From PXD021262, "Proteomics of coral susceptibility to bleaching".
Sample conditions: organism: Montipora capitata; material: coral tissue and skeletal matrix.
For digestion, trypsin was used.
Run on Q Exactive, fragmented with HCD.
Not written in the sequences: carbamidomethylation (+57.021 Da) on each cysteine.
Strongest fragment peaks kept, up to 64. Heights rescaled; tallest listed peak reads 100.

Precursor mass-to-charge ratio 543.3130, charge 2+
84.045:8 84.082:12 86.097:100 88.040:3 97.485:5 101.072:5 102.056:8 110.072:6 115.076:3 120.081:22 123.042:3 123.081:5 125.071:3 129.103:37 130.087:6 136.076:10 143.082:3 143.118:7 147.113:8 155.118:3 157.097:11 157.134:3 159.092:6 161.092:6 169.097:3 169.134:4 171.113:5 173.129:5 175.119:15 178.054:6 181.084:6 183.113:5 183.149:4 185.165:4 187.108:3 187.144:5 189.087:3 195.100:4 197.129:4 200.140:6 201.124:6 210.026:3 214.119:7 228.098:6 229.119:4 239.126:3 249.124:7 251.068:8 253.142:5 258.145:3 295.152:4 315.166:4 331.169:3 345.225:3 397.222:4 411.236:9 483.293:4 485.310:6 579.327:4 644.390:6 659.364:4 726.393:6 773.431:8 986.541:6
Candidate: VGGVEWIGLR
Match probability: 0.80
Annotated peaks: 84.045 is imm E-H2O, 86.097 is imm L/I, 102.056 is imm E, 129.103 is a2+, 143.118 is IG-CO internal, 157.097 is b2+, 159.092 is imm W, 171.113 is IG internal, 175.119 is y1+, 201.124 is VE-CO internal, 214.119 is b3+, 229.119 is VE internal, 345.225 is y3+, 644.390 is y5+, 773.431 is y6+, 986.541 is y9+